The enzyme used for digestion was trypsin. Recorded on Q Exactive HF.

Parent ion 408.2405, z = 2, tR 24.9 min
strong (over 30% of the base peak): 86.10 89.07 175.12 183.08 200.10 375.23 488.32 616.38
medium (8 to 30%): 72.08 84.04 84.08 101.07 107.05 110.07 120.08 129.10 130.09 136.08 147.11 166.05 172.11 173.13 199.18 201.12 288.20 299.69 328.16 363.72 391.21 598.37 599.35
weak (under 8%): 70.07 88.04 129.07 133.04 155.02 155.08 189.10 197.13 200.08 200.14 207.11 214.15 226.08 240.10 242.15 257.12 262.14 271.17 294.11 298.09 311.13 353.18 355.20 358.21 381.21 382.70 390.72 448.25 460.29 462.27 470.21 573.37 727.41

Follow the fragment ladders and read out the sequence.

The 2+ precursor ion, m/z 408.2405, has neutral mass 814.466 Da.

Here is the y series, read from the C-terminus and starting from water plus a proton (19.018):
y1 175.12: +156.10 = R
y2 288.20: +113.08 = L/I
y3 375.23: +87.03 = S
y4 488.32: +113.09 = L/I
y5 616.38: +128.06 = Q
Intact peptide (MH+) less the final y ion: 199.09 = tentatively A + Q, order unknown

b series, N-terminal residue first, counted from a proton (1.007):
b2 200.10: +199.09 = tentatively A + Q, order unknown
b3 328.16: +128.06 = Q

The steps fix {199.09}QLSLR, where a mass stands for residues that they leave open. L is written for L/I.

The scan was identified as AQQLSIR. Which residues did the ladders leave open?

The gap of 199.09 is AQ, calculated 199.096.
The whole peptide comes to 814.466 Da, against 814.466 measured.

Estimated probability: 99%
Marked peaks:
- 616.38: y5
- 86.10: imm. L/I
- 200.10: b2
- 183.08: b2-NH3
- 488.32: y4
- 375.23: y3
- 175.12: y1
- 101.07: imm. Q
- 363.72: y6-H2O++
- 288.20: y2
- 599.35: y5-NH3
- 84.04: imm. Q-NH3
- 299.69: y5-H2O++
- 328.16: b3
- 173.13: internal LS-CO
- 172.11: a2
- 598.37: y5-H2O
- 201.12: internal LS
- 727.41: y6-NH3
- 311.13: b3-NH3
- 358.21: y3-NH3
- 214.15: internal QL-CO
- 242.15: internal QL
- 257.12: internal QQ
- 271.17: y2-NH3